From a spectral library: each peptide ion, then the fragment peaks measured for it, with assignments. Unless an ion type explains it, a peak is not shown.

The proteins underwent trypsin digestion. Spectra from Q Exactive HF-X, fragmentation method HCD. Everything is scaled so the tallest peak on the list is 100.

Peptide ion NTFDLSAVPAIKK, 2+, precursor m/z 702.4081
BEGIN PEAKS
120.0826  70 F immonium
129.1043  35 y_1-H2O
147.1146  24 y_1
169.0999  11 internal PA
188.1054  58 a_2
198.0911  21 b_2-H2O
216.1009  87 b_2
275.2118  33 y_2
282.1857  18 internal PAI
345.1625  24 b_3-H2O
363.1705  12 b_3
364.1567  18 internal TFD
410.2830  17 internal PAIK
461.1769  17 b_4-NH3
478.1989  45 b_4
556.3882  100 y_5
594.8658  16 y_11^2
655.4626  27 y_6
693.3991  12 prec-H2O^2
726.4991  36 y_7
813.5320  87 y_8
926.6136  39 y_9
1041.6458  54 y_10
1188.7163  47 y_11
END PEAKS
Chance of being right: 0.99